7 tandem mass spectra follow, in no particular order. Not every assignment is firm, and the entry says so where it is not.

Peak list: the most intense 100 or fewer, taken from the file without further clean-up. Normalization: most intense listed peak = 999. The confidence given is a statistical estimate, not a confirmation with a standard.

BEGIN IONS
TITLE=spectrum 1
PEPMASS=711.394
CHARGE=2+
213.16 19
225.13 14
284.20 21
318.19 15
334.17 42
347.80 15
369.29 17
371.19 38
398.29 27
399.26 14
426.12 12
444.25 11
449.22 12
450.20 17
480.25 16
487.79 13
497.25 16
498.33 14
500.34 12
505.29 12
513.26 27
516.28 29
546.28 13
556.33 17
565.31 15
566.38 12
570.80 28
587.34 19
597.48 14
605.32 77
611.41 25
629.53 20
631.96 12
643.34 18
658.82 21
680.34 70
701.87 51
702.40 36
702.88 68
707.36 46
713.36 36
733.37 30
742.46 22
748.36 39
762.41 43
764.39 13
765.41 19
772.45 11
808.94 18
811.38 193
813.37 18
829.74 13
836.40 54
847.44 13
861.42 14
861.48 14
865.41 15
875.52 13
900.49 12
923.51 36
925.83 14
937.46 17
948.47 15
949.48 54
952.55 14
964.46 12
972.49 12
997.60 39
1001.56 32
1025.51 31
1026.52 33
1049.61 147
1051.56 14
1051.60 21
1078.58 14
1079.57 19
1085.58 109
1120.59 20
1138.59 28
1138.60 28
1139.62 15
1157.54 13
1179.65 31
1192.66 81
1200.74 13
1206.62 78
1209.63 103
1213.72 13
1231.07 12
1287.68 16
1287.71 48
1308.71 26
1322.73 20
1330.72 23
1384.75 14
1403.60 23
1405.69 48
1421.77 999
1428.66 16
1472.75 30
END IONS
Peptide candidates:
1. VIALK(hib)MDFTAAR [0.90]
Measured neutral mass: 1420.773 Da
Ion assignments: 565.31 -> y5, 680.34 -> y6, 811.38 -> y7, 1025.51 -> y8, 513.26 -> y8 2+, 1138.59 -> y9, 1209.63 -> y10, 605.32 -> y10 2+, 1322.73 -> y11, 213.16 -> b2, 284.20 -> b3, 611.41 -> b5, 742.46 -> b6, 1120.59 -> y9-H2O, 702.40 -> parent-H2O 2+, 702.88 -> parent-NH3 2+

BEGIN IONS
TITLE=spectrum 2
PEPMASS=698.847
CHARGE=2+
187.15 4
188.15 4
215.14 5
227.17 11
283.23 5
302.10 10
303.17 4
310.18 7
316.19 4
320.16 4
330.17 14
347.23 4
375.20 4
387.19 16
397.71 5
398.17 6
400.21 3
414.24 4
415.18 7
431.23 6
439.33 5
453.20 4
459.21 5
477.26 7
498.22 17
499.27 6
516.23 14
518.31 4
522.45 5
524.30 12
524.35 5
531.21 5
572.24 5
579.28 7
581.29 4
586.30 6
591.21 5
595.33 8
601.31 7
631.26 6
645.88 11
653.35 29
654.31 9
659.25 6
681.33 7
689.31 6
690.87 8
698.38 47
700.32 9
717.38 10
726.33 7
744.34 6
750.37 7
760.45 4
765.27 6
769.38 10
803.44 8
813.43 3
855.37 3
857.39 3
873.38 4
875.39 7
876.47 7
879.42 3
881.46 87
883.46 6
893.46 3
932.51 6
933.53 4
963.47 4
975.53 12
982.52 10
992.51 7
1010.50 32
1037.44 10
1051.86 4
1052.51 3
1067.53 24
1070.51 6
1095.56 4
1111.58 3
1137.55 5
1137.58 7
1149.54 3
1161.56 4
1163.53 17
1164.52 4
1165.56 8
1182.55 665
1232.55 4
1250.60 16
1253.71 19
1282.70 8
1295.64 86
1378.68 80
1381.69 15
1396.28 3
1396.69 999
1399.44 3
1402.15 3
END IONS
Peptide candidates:
1. TLDGELDEK(hib)YK [0.90]
Measured neutral mass: 1395.679 Da
Ion assignments: 310.18 -> y2, 524.30 -> y3, 653.35 -> y4, 881.46 -> y6, 1010.50 -> y7, 1067.53 -> y8, 1182.55 -> y9, 1295.64 -> y10, 215.14 -> b2, 330.17 -> b3, 387.19 -> b4, 516.23 -> b5, 744.34 -> b7, 873.38 -> b8, 750.37 -> y5-H2O, 992.51 -> y7-H2O, 498.22 -> b5-H2O, 726.33 -> b7-H2O, 855.37 -> b8-H2O, 187.15 -> a2, 1396.69 -> parent, 302.10 -> internal DGE, 415.18 -> internal LDGE, 459.21 -> internal DEK(hib)

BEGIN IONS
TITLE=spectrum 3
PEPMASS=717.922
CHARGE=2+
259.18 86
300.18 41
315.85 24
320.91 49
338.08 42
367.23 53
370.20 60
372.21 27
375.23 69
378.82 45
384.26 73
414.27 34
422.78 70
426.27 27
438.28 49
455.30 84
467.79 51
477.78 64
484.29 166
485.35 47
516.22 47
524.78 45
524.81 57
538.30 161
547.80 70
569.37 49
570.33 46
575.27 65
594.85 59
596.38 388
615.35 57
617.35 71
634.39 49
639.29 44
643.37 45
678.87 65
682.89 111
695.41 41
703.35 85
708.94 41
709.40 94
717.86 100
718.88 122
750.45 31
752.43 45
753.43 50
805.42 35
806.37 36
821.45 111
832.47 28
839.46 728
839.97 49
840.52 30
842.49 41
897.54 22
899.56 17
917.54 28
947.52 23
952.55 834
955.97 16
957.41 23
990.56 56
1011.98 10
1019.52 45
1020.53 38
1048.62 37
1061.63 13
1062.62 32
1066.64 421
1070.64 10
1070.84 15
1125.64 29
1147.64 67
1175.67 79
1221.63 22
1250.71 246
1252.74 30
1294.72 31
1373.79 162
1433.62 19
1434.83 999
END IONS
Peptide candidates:
1. ALGQLISK(hib)YSLR [0.90]
Measured neutral mass: 1433.829 Da
Ion assignments: 375.23 -> y3, 538.30 -> y4, 752.43 -> y5, 839.46 -> y6, 952.55 -> y7, 1250.71 -> y10, 370.20 -> b4, 596.38 -> b6, 897.54 -> b8, 1147.64 -> b10, 821.45 -> y6-H2O, 1175.67 -> y9-H2O, 617.35 -> y10-NH3 2+, 709.40 -> parent-NH3 2+, 1434.83 -> parent

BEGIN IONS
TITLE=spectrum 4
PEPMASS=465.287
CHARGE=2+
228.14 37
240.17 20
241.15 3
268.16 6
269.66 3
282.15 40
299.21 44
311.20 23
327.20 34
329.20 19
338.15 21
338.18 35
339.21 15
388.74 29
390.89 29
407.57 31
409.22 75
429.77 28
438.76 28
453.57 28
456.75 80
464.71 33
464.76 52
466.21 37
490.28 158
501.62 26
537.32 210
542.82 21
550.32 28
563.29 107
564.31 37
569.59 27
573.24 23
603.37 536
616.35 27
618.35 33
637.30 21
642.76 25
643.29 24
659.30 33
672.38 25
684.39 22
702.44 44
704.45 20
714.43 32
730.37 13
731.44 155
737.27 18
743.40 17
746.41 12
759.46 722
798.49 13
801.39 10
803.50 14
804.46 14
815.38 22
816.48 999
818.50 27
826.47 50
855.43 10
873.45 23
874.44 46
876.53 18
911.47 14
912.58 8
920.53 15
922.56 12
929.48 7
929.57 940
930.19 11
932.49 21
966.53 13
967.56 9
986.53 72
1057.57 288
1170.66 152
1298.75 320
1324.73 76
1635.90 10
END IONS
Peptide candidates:
1. LGGVIK(hib)EK [0.60]
2. LGGVIKEK(hib) [0.25]
Measured neutral mass: 928.559 Da
Ion assignments, taking the likeliest candidate: 490.28 -> y3, 603.37 -> y4, 702.44 -> y5, 759.46 -> y6, 816.48 -> y7, 228.14 -> b3, 327.20 -> b4, 299.21 -> a4, 929.57 -> parent

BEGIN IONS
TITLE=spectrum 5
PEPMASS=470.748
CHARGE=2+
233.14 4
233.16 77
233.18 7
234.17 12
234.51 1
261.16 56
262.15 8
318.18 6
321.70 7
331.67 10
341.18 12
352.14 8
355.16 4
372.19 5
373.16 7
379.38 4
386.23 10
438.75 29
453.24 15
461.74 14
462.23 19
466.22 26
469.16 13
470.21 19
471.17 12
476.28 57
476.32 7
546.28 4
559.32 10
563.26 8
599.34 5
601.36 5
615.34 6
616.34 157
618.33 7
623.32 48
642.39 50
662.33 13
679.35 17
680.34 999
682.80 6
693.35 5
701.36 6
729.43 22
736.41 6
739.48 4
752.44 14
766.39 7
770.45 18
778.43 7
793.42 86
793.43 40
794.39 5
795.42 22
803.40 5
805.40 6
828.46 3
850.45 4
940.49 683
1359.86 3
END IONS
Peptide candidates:
1. FIGM(ox)K(hib)SR [0.90]
Measured neutral mass: 939.481 Da
Ion assignments: 262.15 -> y2, 476.28 -> y3, 623.32 -> y4, 680.34 -> y5, 793.43 -> y6, 261.16 -> b2, 318.18 -> b3, 679.35 -> b5, 766.39 -> b6, 559.32 -> y4-CH4SO, 616.34 -> y5-CH4SO, 331.67 -> y5-H2O 2+, 729.43 -> y6-CH4SO, 662.33 -> b5-NH3, 233.16 -> a2, 438.75 -> parent-CH4SO 2+, 461.74 -> parent-H2O 2+, 462.23 -> parent-NH3 2+, 940.49 -> parent, 234.17 -> a2 isotope

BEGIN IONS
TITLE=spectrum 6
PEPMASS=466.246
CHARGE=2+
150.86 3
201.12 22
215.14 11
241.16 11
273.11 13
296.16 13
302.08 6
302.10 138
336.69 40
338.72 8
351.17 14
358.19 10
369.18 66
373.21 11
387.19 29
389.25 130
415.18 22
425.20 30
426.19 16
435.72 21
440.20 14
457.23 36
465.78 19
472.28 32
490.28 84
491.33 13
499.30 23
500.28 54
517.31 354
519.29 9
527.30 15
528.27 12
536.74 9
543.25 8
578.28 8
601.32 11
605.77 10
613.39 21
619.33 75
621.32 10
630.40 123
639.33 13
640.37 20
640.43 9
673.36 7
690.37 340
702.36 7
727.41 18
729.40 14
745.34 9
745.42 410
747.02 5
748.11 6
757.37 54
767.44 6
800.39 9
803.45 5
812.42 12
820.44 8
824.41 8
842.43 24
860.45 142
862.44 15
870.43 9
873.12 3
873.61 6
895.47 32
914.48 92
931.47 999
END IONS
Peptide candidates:
1. ADDIQK(hib)R [0.80]
2. ADDLQK(hib)R [0.10]
Measured neutral mass: 930.477 Da
Ion assignments, taking the likeliest candidate: 389.25 -> y2, 517.31 -> y3, 630.40 -> y4, 745.42 -> y5, 373.21 -> y5 2+, 860.45 -> y6, 302.10 -> b3, 415.18 -> b4, 543.25 -> b5, 757.37 -> b6, 499.30 -> y3-H2O, 500.28 -> y3-NH3, 727.41 -> y5-H2O, 842.43 -> y6-H2O, 457.23 -> parent-H2O 2+

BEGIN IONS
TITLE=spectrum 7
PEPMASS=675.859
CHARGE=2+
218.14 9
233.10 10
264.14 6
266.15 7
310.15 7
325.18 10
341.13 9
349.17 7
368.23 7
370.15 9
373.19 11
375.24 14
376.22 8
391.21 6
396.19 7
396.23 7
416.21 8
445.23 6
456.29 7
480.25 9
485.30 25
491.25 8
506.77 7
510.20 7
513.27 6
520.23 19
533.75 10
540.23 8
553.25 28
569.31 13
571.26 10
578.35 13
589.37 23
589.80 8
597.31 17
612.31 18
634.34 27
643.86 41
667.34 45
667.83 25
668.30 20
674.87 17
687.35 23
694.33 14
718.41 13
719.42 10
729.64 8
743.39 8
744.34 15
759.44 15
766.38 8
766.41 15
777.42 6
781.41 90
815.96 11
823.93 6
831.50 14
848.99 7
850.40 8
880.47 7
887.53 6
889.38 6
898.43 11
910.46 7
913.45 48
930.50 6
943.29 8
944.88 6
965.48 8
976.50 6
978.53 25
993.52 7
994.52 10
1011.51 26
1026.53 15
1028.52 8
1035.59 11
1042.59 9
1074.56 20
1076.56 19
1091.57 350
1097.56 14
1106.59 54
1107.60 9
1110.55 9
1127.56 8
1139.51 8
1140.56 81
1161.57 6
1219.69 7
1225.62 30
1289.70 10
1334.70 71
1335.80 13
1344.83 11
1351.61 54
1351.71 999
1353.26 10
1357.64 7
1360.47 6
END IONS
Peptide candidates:
1. MLQM(ox)LEK(hib)SLR [0.40]
Measured neutral mass: 1349.703 Da
Ion assignments: 375.24 -> y3, 589.37 -> y4, 718.41 -> y5, 831.50 -> y6, 978.53 -> y7, 1106.59 -> y8, 1219.69 -> y9, 373.19 -> b3, 520.23 -> b4, 1042.59 -> y8-CH4SO, 744.34 -> b6-H2O, 643.86 -> parent-CH4SO 2+, 667.34 -> parent-NH3 2+, 1107.60 -> y8 isotope

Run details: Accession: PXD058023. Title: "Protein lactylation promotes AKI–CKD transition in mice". This one is from Mus musculus. enzyme=trypsin. Tandem mass spectra were obtained on timsTOF Pro. Processing: isotope clusters collapsed and converted to charge 1; other peaks left as measured.